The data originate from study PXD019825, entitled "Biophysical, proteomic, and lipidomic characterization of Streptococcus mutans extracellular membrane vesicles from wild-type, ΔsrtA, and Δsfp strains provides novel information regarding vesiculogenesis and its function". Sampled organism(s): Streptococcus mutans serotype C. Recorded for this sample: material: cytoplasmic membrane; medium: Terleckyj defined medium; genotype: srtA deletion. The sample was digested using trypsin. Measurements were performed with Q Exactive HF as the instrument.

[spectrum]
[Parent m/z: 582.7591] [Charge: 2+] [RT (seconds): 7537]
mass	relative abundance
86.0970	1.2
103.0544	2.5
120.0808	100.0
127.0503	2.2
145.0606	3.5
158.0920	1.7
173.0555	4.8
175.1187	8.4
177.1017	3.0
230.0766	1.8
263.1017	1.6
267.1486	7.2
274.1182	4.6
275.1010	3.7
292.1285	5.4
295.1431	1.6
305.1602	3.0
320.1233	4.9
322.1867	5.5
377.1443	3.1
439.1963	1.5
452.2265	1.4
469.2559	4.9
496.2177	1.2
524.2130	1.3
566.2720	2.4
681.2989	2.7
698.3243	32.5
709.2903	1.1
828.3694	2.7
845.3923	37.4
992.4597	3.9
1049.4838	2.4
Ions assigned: 120.0808 is imm(F), 145.0606 is a2, 158.0920 is y1-NH3, 173.0555 is b2, 175.1187 is y1, 230.0766 is int(DN), 263.1017 is int(FD), 267.1486 is int(FF-CO), 292.1285 is a3, 295.1431 is int(FF), 305.1602 is y2-NH3, 320.1233 is b3, 322.1867 is y2, 377.1443 is int(FDN), 452.2265 is y3-NH3, 469.2559 is y3, 524.2130 is int(FFDN), 566.2720 is y4-NH3, 681.2989 is y5-NH3, 698.3243 is y5, 828.3694 is y6-NH3, 845.3923 is y6, 992.4597 is y7, 1049.4838 is y8
Likeliest peptide: N[Deamidated]GFFDNFFR
Match probability: 99%
Chemical formula: C56H69N13O15 | Calculated monoisotopic mass: 1163.5036 Da | Mass error: +0.0 ppm | Matched intensity: 92% | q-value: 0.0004 | Taxon: Streptococcus mutans | Measured neutral mass: 1163.504 Da | Stretches of unproven order: D5-N6